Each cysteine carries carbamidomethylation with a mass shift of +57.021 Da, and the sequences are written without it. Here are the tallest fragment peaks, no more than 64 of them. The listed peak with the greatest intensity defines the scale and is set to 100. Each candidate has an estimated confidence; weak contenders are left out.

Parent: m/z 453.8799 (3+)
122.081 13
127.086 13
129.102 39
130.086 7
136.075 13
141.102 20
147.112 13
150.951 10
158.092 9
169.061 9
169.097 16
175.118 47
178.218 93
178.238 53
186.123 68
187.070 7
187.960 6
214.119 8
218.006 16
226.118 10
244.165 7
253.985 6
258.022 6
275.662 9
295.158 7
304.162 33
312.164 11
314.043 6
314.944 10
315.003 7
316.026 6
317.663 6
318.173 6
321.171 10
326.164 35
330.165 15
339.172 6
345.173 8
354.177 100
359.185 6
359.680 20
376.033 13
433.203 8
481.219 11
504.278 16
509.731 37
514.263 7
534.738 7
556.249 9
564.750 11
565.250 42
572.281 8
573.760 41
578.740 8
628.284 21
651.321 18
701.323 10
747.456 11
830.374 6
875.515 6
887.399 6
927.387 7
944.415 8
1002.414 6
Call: NVQGGGEEREER
Chance of being right: 0.99
PTMs: none
Formula: C52H86N20O23
Bond coverage: 8 of 11
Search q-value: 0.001
Precursor neutral mass: 1358.618 Da
Specificity: one end was not made by the enzyme
Residues the ladder does not order: N1-V2, G5-E7
What each peak is:
ion	m/z
y1-NH3	158.092
y1	175.118
a2	186.123
b2	214.119
y4++	295.158
y2	304.162
y5++	359.680
y3	433.203
y8++	481.219
y9++	509.731
y10-H2O++	564.750
y10-NH3++	565.250
y4-NH3	572.281
y10++	573.760
y5-NH3	701.323
y6-NH3	830.374
y8-NH3	944.415

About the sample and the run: The sample was prepared from Arabidopsis thaliana. Sample conditions: strain: Col-0; method: IP-MS, 140 min gradient, Orbitrap. Enzyme: trypsin. Fragmented by HCD.